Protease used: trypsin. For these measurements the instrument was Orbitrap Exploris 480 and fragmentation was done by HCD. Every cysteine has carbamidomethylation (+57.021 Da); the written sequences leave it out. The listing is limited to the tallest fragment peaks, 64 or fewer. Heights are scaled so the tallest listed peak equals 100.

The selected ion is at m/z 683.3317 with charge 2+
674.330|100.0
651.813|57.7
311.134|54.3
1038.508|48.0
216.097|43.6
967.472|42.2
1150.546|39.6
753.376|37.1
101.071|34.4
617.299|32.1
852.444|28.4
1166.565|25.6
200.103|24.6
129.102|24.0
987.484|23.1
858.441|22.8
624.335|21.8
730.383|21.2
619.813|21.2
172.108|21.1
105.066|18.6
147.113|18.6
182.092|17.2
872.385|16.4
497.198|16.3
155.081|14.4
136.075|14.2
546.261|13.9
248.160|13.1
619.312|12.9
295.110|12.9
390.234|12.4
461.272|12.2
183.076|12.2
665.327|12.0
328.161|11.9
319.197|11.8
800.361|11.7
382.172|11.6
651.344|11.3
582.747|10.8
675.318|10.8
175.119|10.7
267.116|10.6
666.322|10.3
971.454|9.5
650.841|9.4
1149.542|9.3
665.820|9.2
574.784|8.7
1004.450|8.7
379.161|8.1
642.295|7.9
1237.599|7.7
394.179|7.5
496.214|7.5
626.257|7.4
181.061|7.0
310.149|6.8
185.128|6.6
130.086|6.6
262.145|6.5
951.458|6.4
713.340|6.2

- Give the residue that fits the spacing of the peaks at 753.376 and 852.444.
  gap=99.068; residue=valine (V); residue mass=99.068

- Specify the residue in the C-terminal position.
  Residue: lysine (K).

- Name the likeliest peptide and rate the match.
  QAQADVEYAAATK (0.99)

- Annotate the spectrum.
  a1+ at 101.071; y1-H2O+ at 129.102; y1-NH3+ at 130.086; imm. Y at 136.075; y1+ at 147.113; a2+ at 172.108; b2-H2O+ at 182.092; b2-NH3+ at 183.076; b2+ at 200.103; y2+ at 248.160; b3-H2O+ at 310.149; b3-NH3+ at 311.134; y3+ at 319.197; b3+ at 328.161; b4-NH3+ at 382.172; y4+ at 390.234; y5+ at 461.272; b5-H2O+ at 496.214; b5-NH3+ at 497.198; y11-H2O++ at 574.784; y12++ at 619.312; y6+ at 624.335; precursor-H2O++ at 674.330; y7+ at 753.376; y8+ at 852.444; y9+ at 967.472; y10+ at 1038.508; y11-NH3+ at 1149.542; y11+ at 1166.565; y12+ at 1237.599

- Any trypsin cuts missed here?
  Missed sites: 0.

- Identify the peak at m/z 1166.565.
  The peak at m/z 1166.565 is assigned to y11+, which represents the last 11 residues (QADVEYAAATK), charge 1+.

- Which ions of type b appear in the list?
  b2 and b3.